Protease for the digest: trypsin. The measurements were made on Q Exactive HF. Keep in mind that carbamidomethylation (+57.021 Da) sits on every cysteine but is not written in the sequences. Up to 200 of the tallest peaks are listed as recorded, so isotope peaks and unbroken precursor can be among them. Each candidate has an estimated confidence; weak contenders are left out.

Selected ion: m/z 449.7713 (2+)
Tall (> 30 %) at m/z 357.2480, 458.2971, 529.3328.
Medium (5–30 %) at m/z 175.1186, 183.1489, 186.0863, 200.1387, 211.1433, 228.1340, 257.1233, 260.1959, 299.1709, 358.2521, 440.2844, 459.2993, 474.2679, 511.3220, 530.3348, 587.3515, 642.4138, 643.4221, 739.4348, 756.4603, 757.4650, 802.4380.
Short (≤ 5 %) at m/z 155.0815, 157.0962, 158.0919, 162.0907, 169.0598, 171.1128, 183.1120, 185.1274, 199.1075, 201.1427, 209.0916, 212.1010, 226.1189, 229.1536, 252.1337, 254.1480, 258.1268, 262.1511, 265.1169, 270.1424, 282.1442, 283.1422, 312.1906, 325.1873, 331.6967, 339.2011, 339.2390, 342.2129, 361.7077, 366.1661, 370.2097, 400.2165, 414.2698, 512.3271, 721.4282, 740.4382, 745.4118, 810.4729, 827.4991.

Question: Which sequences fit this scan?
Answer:
#1 AANLATPIK - very high, 99%

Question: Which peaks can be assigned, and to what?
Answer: [(158.0919, "int AN-CO"), (171.1128, "int TP-CO"), (183.1489, "int PI-CO"), (185.1274, "int LA"), (186.0863, "int AN"), (199.1075, "int TP"), (200.1387, "int NL-CO"), (201.1427, "int NL-CO iso1"), (211.1433, "int PI"), (228.1340, "int NL"), (252.1337, "int ATP-H2O"), (257.1233, "b3"), (258.1268, "b3 iso1"), (260.1959, "y2"), (270.1424, "int ATP"), (299.1709, "int ANL"), (312.1906, "int TPI"), (339.2390, "y3-H2O"), (342.2129, "a4"), (357.2480, "y3"), (358.2521, "y3 iso1"), (370.2097, "b4"), (400.2165, "int NLAT"), (440.2844, "y4-H2O"), (458.2971, "y4"), (459.2993, "y4 iso1"), (511.3220, "y5-H2O"), (512.3271, "y5-H2O iso1"), (529.3328, "y5"), (530.3348, "y5 iso1"), (642.4138, "y6"), (643.4221, "y6 iso1"), (739.4348, "y7-NH3"), (740.4382, "y7-NH3 iso1"), (756.4603, "y7"), (757.4650, "y7 iso1"), (810.4729, "y8-NH3"), (827.4991, "y8")]

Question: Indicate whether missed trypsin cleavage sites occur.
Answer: None were missed.

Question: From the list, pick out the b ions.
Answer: b3 and b4.

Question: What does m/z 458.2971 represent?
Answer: m/z 458.2971 = y4; the last 4 residues (TPIK), charge 1+.

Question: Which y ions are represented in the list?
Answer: y2, y3, y4, y5, y6, y7 and y8.